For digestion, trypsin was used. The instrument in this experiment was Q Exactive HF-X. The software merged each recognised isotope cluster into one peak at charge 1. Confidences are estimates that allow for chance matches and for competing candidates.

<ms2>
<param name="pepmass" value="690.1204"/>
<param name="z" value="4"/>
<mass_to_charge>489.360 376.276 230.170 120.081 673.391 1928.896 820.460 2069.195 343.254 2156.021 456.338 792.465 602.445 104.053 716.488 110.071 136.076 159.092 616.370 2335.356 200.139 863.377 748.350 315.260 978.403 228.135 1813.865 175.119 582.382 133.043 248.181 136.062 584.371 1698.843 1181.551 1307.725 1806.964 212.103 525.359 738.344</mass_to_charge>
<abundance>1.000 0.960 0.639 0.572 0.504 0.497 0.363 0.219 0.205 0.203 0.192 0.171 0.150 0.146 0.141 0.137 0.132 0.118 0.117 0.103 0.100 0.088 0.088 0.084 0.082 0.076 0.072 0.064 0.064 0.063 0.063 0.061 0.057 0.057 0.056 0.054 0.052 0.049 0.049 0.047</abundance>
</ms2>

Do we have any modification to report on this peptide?
Yes. To be listed: a TMT 6/10/11-plex tag on the N-terminus, carbamidomethylation on C3, carbamidomethylation on C9, a TMT 6/10/11-plex tag on K10, deamidation on N11 and a TMT 6/10/11-plex tag on K17.

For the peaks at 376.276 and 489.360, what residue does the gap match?
The gap equals 113.084 and corresponds to leucine or isoleucine (L/I), which has a residue mass of 113.084.

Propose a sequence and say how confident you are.
[TMT6plex]-LIC[Carbamidomethyl]GFMDDC[Carbamidomethyl]K[TMT6plex]N[Deamidated]DINILK[TMT6plex]
How sure: 0.95

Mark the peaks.
104.053 immonium M, 120.081 immonium F, 133.043 immonium C(cam), 200.139 int(IN-CO), 228.135 int(IN), 230.170 tag ion, 315.260 a1+, 343.254 b1+, 376.276 y1+, 456.338 b2+, 489.360 y2+, 602.445 y3+, 616.370 b3+, 673.391 b4+, 716.488 y4+, 748.350 int(DDC[Carbamidomethyl]K[TMT6plex]), 792.465 a5+, 820.460 b5+, 1181.551 b8+, 1698.843 b10+, 1806.964 y11+, 1813.865 b11+, 1928.896 b12+, 2156.021 b14+

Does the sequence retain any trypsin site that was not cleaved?
The number of missed sites is 1: after K10.

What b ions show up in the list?
b1, b2, b3, b4, b5, b8, b10, b11, b12 and b14.

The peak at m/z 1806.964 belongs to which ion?
The peak at m/z 1806.964 belongs to y11+, i.e. the last 11 residues (DDCKNDINILK), charge 1+.